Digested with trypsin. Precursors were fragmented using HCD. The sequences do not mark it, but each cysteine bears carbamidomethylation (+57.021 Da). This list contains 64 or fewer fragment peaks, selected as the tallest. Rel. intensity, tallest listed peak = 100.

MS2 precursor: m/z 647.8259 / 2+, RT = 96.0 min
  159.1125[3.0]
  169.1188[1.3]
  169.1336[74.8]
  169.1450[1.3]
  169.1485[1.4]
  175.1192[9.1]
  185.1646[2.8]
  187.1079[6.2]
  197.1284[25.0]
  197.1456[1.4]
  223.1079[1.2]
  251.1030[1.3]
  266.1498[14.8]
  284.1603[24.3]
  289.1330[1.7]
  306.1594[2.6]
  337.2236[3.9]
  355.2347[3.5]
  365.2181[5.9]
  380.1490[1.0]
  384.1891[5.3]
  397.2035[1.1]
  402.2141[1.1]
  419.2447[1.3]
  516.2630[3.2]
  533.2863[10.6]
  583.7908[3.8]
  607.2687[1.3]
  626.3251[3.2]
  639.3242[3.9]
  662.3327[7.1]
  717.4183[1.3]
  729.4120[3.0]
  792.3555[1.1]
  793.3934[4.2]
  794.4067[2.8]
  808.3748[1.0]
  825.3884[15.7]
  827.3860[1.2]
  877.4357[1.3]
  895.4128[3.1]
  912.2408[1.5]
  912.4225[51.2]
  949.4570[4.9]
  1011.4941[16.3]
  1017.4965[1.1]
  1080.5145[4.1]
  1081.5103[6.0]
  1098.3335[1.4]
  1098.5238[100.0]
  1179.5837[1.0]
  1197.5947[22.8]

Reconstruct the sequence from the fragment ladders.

A neutral mass of 1293.637 Da follows from the precursor at m/z 647.8259 with charge 2+.

The y ladder begins at 19.018 (water plus a proton) and is read from the C-terminus:
y1 175.1192: +156.1014 = R
y2 306.1594: +131.0402 = M
y3 419.2447: +113.0853 = L/I
y4 533.2863: +114.0416 = N
y5 662.3327: +129.0464 = E
y6 825.3884: +163.0557 = Y
y7 912.4225: +87.0341 = S
y8 1011.4941: +99.0716 = V
y9 1098.5238: +87.0297 = S
y10 1197.5947: +99.0709 = V
Final y -> MH+: 97.05 = P

Start at 1.007 (a proton) and follow the b series from the N-terminus:
b2 197.1284: +196.1211 = a gap that could be P + V
b3 284.1603: +87.0319 = S

Sequence matched: PVSVSYENLMR (theoretical mass 1293.639 Da). The mass differences alone cannot distinguish L from I.

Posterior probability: 99%
Labelled peaks:
* 159.1125 = internal VS-28
* 169.1336 = a2
* 175.1192 = y1
* 187.1079 = internal VS
* 197.1284 = b2
* 223.1079 = internal SY-28
* 251.1030 = internal SY
* 266.1498 = b3-18
* 284.1603 = b3
* 289.1330 = y2-17
* 306.1594 = y2
* 365.2181 = b4-18
* 402.2141 = y3-17
* 419.2447 = y3
* 516.2630 = y4-17
* 533.2863 = y4
* 662.3327 = y5
* 825.3884 = y6
* 912.4225 = y7
* 1011.4941 = y8
* 1080.5145 = y9-18
* 1098.5238 = y9
* 1179.5837 = y10-18
* 1197.5947 = y10